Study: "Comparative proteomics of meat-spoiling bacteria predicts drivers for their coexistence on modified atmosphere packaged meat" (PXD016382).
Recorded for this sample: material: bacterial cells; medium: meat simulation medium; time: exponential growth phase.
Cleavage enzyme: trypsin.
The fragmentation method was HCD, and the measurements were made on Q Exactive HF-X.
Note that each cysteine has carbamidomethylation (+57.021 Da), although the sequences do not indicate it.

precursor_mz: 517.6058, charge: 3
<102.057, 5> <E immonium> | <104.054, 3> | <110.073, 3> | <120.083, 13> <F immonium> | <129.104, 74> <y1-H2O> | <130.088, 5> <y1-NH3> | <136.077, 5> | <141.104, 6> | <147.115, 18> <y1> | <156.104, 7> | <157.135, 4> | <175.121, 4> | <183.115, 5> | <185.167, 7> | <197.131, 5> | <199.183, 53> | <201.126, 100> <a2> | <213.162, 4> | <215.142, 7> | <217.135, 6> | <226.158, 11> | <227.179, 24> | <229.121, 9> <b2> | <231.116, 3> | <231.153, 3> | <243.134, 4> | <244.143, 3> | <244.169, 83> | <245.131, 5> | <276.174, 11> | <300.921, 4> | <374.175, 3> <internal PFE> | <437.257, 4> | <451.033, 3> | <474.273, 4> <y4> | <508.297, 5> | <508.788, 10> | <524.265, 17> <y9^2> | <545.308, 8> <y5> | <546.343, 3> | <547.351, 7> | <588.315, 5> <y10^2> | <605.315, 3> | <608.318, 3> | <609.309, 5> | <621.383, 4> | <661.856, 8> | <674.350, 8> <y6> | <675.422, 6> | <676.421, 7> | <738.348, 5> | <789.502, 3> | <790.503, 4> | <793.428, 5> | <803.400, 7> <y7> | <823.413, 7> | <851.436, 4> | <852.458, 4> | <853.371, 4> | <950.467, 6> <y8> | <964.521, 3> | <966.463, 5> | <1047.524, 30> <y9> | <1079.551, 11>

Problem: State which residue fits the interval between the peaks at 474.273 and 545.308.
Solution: The residue mass of alanine (A) is 71.037, which matches the gap of 71.035.

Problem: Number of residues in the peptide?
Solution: Length: 13 residues.

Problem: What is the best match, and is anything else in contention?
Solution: DIFKPFEEANNVK
Assignment confidence: confident
Close rivals: none close

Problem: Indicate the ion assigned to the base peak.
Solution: The signal at m/z 201.126 corresponds to a2, namely the first 2 residues (DI), charge 1+, minus CO.

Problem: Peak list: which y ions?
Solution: y1, y4, y5, y6, y7, y8, y9 and y10.

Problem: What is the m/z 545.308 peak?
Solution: Ion: y5. m/z: 545.308. Corresponds to the last 5 residues (ANNVK), charge 1+.

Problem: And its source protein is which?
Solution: ABC transporter substrate-binding protein (RAK27_12835, A0AAW9K7Y4, Carnobacterium maltaromaticum), residues 51 to 63.